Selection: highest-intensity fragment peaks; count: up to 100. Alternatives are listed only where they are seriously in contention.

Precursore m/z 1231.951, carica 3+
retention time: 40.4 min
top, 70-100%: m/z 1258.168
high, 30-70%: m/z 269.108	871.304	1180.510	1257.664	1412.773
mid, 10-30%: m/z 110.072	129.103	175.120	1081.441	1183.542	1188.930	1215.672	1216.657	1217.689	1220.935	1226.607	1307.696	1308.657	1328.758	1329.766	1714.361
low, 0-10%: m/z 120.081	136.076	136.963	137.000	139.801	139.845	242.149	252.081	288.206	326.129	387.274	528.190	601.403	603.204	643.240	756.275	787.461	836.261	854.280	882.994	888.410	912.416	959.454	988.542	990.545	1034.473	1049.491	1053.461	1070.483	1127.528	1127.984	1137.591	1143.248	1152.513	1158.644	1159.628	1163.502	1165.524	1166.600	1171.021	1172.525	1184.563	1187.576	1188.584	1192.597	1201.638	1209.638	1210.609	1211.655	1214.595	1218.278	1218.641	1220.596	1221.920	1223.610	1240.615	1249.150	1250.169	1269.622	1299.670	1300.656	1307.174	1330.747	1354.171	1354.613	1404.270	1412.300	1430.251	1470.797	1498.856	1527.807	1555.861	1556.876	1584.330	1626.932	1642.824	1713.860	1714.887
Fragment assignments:
175.120	y1+ +R
288.206	y2+ +L
387.274	y3+ +V
601.403	y5+ +TI
787.461	y7+ +GE
988.542	y9+ +SN
1158.644	y11+ +GI
1215.672	y12+ +G
1328.758	y13+ +L
1498.856	y15+ +GI
1555.861	y16+ +G
1626.932	y17+ +A
1257.664	y25++
269.108	b2+ +MH
326.129	b3+ +G
528.190	b5+ +SD
756.275	b7+ +NN
871.304	b8+ +D
1081.441	b10+ +PI
1180.510	b11+ +V
1034.473	b19++
1183.542	b23++
1249.150	y25-NH3++
854.280	b8-NH3+
1152.513	a11+
110.072	immonium H
120.081	immonium F
1329.766	y13+ isotope
1556.876	y16+ isotope
Peptide matches:
1. MHGSDNNDPIVPSGFFTNHAGGILGGISNGETIVLR (prob. 99%)
Modifications: none | Molecular formula: C160H249N47O52S | Share of listed intensity explained: 39% | Order taken from the database: M1-H2, S4-D5, P9-I10, P12-H19, G22-I23, G26-I27, S28-N29, G30-E31, T32-I33

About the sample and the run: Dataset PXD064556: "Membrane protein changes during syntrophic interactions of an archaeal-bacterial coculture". The study covers Nitratidesulfovibrio vulgaris str. Hildenborough and Methanococcus maripaludis S2. Sample details: material: whole cells; medium: CCMA medium, anaerobic, 37 °C; time: stationary phase. Protein cleavage by trypsin. Spectra from Orbitrap Exploris 480, fragmentation method HCD.